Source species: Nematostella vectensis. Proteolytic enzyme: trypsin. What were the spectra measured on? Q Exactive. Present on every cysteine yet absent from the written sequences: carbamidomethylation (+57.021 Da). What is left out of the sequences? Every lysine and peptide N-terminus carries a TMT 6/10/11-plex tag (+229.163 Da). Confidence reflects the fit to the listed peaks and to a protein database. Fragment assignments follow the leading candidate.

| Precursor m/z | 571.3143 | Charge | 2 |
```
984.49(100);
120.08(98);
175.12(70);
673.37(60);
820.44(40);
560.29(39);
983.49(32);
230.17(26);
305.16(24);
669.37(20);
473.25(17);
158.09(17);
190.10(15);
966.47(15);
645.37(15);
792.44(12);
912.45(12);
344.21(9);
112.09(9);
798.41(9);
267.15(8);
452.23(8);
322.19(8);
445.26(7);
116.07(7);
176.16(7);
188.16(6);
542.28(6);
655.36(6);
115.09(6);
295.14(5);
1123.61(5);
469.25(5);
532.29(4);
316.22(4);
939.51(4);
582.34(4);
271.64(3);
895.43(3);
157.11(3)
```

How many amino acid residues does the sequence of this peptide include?
Length: 7 residues.

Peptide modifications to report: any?
No, nothing to report.

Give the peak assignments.
175.12 is y1 +R, 322.19 is y2 +F, 469.25 is y3 +F, 582.34 is y4 +L, 669.37 is y5 +S, 798.41 is y6 +E, 344.21 is b1 +N, 473.25 is b2 +E, 560.29 is b3 +S, 673.37 is b4 +L, 820.44 is b5 +F, 157.11 is y1-H2O, 158.09 is y1-NH3, 305.16 is y2-NH3, 452.23 is y3-NH3, 542.28 is b3-H2O, 655.36 is b4-H2O, 316.22 is a1, 445.26 is a2, 532.29 is a3, 645.37 is a4, 792.44 is a5, 267.15 is internal FF-CO, 295.14 is internal FF, 112.09 is imm(R-NH3), 120.08 is imm(F), 230.17 is whole tag

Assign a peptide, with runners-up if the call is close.
NESLFFR (very high, 99%)

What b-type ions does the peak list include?
b1, b2, b3, b4 and b5.